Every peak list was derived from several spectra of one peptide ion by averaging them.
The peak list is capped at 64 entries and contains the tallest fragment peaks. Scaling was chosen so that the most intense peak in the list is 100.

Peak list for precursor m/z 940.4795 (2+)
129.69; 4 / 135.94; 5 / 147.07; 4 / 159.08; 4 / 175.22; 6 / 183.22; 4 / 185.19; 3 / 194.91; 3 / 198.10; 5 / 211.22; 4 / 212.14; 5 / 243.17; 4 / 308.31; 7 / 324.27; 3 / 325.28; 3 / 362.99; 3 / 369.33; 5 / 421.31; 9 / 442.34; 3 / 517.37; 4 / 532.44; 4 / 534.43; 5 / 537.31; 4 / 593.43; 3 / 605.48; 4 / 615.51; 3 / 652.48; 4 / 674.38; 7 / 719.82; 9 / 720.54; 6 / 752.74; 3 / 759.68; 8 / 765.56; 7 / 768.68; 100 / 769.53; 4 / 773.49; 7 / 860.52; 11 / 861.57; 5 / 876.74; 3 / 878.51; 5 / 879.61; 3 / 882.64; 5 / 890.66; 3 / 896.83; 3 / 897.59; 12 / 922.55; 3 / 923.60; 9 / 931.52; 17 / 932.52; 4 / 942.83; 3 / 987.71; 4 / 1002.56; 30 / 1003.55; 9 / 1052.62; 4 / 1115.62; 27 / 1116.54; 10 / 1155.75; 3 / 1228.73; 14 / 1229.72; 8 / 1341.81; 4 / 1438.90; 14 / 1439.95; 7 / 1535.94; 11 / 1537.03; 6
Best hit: ASGEPPLLLAASVHC[+57.0215]AMR, 99%
Elemental formula: C80H134N24O24S2
Cleavages seen: 13 of 17
Fragment matches: y1 = 175.22, y4 = 537.31, y5 = 674.38, y6 = 773.49, y7 = 860.52, y8 = 931.52, y9 = 1002.56, y10 = 1115.62, y11 = 1228.73, y12 = 1341.81, y13 = 1438.90, y13^2 = 719.82, y14 = 1535.94, y14^2 = 768.68, b2 = 159.08, b5 = 442.34, b7 = 652.48, b8 = 765.56, b9 = 878.51, b3-18 = 198.10, b9 13C = 879.61, y8 13C = 932.52, y9 13C = 1003.55, y10 13C = 1116.54, y11 13C = 1229.72, y13 13C = 1439.95, y14 13C = 1537.03

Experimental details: Sample origin: Zea mays. Fragmentation was carried out by HCD. Fragment m/z values are accurate only to about 0.5.